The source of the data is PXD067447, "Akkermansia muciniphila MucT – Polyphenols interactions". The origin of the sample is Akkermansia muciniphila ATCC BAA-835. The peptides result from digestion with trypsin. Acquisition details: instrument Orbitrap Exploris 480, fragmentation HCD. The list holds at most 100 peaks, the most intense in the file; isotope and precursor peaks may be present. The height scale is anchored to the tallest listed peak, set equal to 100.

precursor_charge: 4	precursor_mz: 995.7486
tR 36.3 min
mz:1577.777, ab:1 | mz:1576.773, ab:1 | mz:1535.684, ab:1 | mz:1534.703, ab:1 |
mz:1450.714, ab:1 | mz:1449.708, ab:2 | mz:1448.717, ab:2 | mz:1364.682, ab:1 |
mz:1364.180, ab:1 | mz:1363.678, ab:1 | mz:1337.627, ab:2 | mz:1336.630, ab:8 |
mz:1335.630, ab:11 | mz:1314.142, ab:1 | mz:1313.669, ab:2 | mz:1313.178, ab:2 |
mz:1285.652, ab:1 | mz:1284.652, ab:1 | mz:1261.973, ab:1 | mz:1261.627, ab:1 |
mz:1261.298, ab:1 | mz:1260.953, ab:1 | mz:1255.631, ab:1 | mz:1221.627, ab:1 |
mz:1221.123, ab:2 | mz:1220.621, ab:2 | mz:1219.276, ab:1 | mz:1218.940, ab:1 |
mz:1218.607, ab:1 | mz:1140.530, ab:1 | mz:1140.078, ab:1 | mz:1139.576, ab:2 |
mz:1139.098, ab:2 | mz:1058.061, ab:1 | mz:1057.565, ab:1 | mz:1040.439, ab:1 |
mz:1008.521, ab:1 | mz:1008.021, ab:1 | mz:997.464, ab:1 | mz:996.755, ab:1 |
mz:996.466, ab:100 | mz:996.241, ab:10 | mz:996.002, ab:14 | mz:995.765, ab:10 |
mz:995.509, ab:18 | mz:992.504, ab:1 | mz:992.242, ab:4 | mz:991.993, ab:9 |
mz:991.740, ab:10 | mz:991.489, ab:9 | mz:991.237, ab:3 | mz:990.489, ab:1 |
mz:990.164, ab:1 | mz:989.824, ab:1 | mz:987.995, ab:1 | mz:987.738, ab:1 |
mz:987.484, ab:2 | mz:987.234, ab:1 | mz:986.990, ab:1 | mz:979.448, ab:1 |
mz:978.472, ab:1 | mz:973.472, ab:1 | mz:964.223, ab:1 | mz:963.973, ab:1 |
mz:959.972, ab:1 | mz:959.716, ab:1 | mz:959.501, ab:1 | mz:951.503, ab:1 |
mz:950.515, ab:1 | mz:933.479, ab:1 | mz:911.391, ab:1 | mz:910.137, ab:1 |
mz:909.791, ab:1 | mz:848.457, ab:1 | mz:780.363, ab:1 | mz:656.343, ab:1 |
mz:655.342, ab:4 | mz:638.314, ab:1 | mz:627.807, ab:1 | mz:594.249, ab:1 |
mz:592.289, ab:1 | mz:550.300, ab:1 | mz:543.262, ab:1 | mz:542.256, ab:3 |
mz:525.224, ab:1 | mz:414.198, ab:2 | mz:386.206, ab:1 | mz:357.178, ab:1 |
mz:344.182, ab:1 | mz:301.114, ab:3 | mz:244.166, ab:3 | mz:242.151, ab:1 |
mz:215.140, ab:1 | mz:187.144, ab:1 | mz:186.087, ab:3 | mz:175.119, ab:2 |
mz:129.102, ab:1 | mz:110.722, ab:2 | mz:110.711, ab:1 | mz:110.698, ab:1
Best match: QAQEAVREAAEATGQYYVNHRWLGGMLTNMSTIRK, probability 0.99
PTMs: none | Precursor error: +1.8 ppm | Bonds covered: 10 of 34 | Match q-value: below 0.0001 | Protein match: Small ribosomal subunit protein uS2 (rpsB, B2UPX6) | Position in protein: 75-109 | Precursor neutral mass: 3978.965 Da | Stretches of unproven order: Q1-A2, Q3-E11, N19-L27, T28-K35
Fragment assignments: y8 (950.515); y17^2 (1008.021); y18^2 (1057.565); y19^2 (1139.098); y20^2 (1220.621); y21^2 (1284.652); y22^2 (1313.178); y23^2 (1363.678); y33^3 (1260.953); b11^2 (592.289); b12^2 (627.807); y1-H2O (129.102); parent-H2O^4 (991.237); parent-NH3^4 (991.489); parent-NH3^4+i (991.740); parent-NH3^4+2i (991.993); parent-NH3^4+3i (992.242); y17^2+i (1008.521); y18^2+i (1058.061); y20^2+i (1221.123); y20^2+2i (1221.627); y33^3+i (1261.298); y33^3+2i (1261.627); y22^2+i (1313.669); y23^2+i (1364.180); y23^2+2i (1364.682)